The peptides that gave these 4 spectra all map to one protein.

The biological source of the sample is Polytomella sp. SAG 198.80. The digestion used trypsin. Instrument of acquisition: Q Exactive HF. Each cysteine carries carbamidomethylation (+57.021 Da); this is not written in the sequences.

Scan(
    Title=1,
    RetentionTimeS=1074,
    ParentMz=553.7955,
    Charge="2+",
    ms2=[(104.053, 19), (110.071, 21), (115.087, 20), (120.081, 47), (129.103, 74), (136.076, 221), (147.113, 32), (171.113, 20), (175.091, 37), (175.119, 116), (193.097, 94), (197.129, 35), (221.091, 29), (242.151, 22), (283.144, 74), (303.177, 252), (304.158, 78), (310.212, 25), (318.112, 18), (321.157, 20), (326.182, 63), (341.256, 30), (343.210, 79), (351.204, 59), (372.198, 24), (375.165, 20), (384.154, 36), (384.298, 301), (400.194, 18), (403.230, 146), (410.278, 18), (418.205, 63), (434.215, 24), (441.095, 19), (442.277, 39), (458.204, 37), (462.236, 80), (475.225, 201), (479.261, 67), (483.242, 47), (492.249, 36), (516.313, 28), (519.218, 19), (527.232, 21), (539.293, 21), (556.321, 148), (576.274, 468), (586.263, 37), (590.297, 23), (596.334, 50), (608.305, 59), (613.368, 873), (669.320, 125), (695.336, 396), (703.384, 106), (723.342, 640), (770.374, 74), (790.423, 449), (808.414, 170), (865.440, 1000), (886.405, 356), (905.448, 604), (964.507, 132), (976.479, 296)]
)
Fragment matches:
- y1, 147.113
- y3, 351.204
- y4, 479.261
- y5, 608.305
- y6, 695.336
- y7, 808.414
- y8, 865.440
- y9, 964.507
- b3, 242.151
- y1-18, 129.103
- y4-17, 462.236
- y5-18, 590.297
- a2, 115.087
- Imm-F, 120.081
Best candidate: AAVGLSEQGFK
Probability correct: 99%
Probable second peptide in the scan: GYYFTGDGAR [z=2] - y1 175.119, b2 221.091, y3 303.177, b3 384.154, y4 418.205, y5 475.225, y6 576.274, y7 723.342, y8 886.405

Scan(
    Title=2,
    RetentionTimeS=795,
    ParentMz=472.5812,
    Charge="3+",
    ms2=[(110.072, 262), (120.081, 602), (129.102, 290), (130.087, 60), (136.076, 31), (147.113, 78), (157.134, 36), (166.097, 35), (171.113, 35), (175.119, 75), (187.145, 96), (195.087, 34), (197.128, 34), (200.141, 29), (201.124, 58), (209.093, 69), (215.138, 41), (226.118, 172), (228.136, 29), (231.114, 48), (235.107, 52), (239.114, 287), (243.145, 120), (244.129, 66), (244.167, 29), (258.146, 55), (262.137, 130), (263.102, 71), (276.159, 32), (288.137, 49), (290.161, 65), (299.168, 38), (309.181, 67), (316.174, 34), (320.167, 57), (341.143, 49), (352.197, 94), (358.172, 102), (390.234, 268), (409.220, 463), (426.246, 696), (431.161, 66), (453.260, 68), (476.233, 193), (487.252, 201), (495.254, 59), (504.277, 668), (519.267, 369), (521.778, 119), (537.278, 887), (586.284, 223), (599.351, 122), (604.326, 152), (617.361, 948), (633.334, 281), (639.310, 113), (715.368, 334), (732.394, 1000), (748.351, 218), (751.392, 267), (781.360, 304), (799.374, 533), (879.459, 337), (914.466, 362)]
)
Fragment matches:
- y1, 147.113
- y2, 262.137
- y3, 390.234
- y4, 504.277
- y5, 617.361
- y5^2, 309.181
- y6, 732.394
- y7, 879.459
- b2, 239.114
- b3, 352.197
- b4, 409.220
- b5, 537.278
- b7, 799.374
- y1-18, 129.102
- y1-17, 130.087
- y2-18, 244.129
- y4-17, 487.252
- y5-18, 599.351
- y6-17, 715.368
- y8-18^2, 495.254
- b5-18, 519.267
- b7-18, 781.360
- int LG, 171.113
- int TL-28, 187.145
- int TL-18, 197.128
- int LN-28, 200.141
- int TL, 215.138
- int LN, 228.136
- int FD-28, 235.107
- int NK, 243.145
- int FD, 263.102
- int NKD, 358.172
- Imm-H, 110.072
- Imm-F, 120.081
Best candidate: HTLGQFDLNKDK
Probability correct: 99%

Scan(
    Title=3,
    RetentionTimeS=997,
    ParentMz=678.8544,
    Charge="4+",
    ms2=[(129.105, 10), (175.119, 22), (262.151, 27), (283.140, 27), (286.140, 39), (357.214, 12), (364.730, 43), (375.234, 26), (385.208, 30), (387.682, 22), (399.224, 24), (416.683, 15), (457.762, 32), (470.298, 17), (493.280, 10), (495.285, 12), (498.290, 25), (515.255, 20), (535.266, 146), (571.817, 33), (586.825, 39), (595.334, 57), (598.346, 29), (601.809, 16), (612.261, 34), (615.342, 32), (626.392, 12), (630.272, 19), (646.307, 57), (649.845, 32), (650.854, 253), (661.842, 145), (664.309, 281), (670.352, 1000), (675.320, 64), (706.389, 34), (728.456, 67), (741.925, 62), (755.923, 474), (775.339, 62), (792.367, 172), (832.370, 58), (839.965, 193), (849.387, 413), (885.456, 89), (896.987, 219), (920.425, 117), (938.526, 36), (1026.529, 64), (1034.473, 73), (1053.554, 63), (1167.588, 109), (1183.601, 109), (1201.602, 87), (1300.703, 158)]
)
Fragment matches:
- y1, 175.119
- y2, 262.151
- y3, 375.234
- y4, 535.266
- y5, 664.309
- y6, 792.367
- y7, 849.387
- y8, 920.425
- y9, 1034.473
- b3, 286.140
- b4, 385.208
- b5, 498.290
- b6, 626.392
- b9, 938.526
- b11^2, 586.825
- b12, 1300.703
- b12^2, 650.854
- b14^2, 755.923
- b16^2, 839.965
- b17^2, 896.987
- y6-17, 775.339
- y6-18^2, 387.682
- y7-17^2, 416.683
- a4, 357.214
- a5, 470.298
- int PAN, 283.140
- int GEVL, 399.224
- int PLPAN, 493.280
- int PNTPHQ, 675.320
Best candidate: VGEVLKPNTPHQPLPANAGQECLSR
Probability correct: 99%

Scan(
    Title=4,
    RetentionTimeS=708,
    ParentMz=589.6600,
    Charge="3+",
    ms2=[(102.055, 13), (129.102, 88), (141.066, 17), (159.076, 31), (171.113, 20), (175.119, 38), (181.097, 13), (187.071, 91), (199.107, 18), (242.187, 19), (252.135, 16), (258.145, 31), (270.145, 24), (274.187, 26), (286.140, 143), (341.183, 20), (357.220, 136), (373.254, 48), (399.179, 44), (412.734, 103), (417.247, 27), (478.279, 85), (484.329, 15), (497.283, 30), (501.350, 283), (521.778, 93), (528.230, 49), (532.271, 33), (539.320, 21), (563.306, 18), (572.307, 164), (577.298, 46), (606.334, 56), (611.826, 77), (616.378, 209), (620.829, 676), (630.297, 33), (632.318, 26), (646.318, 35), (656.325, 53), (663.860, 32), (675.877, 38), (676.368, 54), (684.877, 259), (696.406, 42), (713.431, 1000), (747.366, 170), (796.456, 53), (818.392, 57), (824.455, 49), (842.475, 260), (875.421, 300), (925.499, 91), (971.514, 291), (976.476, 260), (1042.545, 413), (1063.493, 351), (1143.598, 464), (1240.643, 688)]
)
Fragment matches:
- y1, 175.119
- y2, 274.187
- y3, 373.254
- y4, 501.350
- y5, 616.378
- y6, 713.431
- y6^2, 357.220
- y7, 842.475
- y8, 971.514
- y9, 1042.545
- y9^2, 521.778
- y10, 1143.598
- y10^2, 572.307
- y11, 1240.643
- y11^2, 620.829
- y12^2, 684.877
- b2, 187.071
- b3, 286.140
- b8, 796.456
- b9, 925.499
- y4-17, 484.329
- y6-17, 696.406
- y7-18, 824.455
- y7-18^2, 412.734
- y11-18^2, 611.826
- y12-18^2, 675.877
- y12-17^2, 676.368
- a2, 159.076
- a3, 258.145
- int PT-28, 171.113
- int PT-18, 181.097
- int PT, 199.107
- int LK, 242.187
- int PTA-18, 252.135
- int PTA, 270.145
- int PDK, 341.183
- int PTAEE, 528.230
- int PDKVV, 539.320
- Imm-E, 102.055
Best candidate: GEVLKPTAEEPDKVVR
Probability correct: 99%

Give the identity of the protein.
Succinate dehydrogenase [ubiquinone] flavoprotein subunit, mitochondrial (PPAR00522_LOCUS1263, A0A7S0UQ10, Polytomella parva).

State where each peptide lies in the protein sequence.
AAVGLSEQGFK (50-60), GEVLKPTAEEPDKVVR (394-409), VGEVLKPNTPHQPLPANAGQECLSR (447-471), HTLGQFDLNKDK (584-595).

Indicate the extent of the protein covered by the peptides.
Sequence coverage: 64/623 residues, 10%.